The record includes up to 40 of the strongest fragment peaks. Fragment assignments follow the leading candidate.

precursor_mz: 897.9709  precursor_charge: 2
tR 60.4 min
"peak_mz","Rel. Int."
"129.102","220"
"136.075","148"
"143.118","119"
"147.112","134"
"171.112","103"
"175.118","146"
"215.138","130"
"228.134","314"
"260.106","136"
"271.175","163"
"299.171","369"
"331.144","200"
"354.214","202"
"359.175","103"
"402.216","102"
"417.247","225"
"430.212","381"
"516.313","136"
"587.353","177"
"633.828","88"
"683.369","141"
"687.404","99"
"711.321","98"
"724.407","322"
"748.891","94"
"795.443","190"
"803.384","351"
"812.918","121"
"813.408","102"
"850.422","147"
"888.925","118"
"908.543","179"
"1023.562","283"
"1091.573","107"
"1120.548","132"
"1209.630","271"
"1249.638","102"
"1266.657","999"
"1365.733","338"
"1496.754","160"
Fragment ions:
129.102,y(1)-H2O+
143.118,a(2)+
147.112,y(1)+
171.112,b(2)+
228.134,b(3)+
260.106,GAM internal
271.175,a(4)+
299.171,b(4)+
359.175,VGAM internal
402.216,a(5)+
417.247,y(4)+
430.212,b(5)+
516.313,y(5)+
587.353,y(6)+
633.828,y(12)++
683.369,y(13)++
724.407,y(7)+
748.891,y(14)++
795.443,y(8)+
812.918,y(16)++
908.543,y(9)+
1023.562,y(10)+
1209.630,y(11)+
1249.638,y(12)-NH3+
1266.657,y(12)+
1365.733,y(13)+
1496.754,y(14)+
Likeliest peptide: AVGAMVGWDLAHAVGNVK, 99%
Modified residues: none
Molecular formula: C80H127N23O22S
Monoisotopic mass: 1793.9247 Da
Precursor error: +1.4 ppm
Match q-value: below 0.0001
Measured neutral mass: 1793.927 Da

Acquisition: The sample was taken from Maribacter sp. MAR_2009_72. Experimental condition: strain: MAR_2009_72 (DSM 29384); material: cells; medium: HaHa_100V with 0.3 g/L casamino acids; treatment: galactose; dose: 2 g/L; time: harvest at OD600 0.25. Enzymatic digestion was performed using trypsin. Recorded with HCD fragmentation (instrument: Q Exactive HF).